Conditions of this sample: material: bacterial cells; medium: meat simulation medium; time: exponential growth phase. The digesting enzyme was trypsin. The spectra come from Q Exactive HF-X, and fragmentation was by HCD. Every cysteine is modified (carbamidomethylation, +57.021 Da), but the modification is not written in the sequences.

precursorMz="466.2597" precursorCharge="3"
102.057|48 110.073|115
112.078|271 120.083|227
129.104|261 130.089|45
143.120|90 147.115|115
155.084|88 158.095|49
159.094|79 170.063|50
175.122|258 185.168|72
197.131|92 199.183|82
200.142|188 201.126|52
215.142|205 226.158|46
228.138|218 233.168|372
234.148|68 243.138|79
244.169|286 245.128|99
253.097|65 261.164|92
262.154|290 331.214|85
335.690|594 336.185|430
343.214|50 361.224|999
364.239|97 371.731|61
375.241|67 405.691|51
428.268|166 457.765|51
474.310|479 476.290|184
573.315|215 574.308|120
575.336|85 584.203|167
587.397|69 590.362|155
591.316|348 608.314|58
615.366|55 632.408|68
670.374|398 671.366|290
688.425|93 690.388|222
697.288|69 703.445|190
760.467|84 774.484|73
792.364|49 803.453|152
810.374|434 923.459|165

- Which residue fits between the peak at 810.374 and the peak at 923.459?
  The peaks are 113.085 apart, matching leucine or isoleucine (L/I) with residue mass 113.084.

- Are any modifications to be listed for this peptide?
  Modifications to report: none.

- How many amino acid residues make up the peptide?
  Residues: 12.

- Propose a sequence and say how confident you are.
  1. IIHDESDLIVSR: confident, 99%

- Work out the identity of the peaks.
  immonium E (102.057) | immonium H (110.073) | y1-NH3 (158.095) | y1 (175.122) | a2 (199.183) | y2-NH3 (245.128) | y2 (262.154) | y3-H2O (343.214) | y3 (361.224) | b3 (364.239) | b7(2+) (405.691) | y4 (474.310) | y5 (587.397) | b5 (608.314) | b7-H2O (792.364) | b7 (810.374) | b8 (923.459)
Apparently also in the isolation window: ELVDTLSR, 2+, precursor 466.76. Ions: b2 (243.138) | y3 (375.241) | y4 (476.290) | y5 (591.316) | b6 (671.366) | y6 (690.388)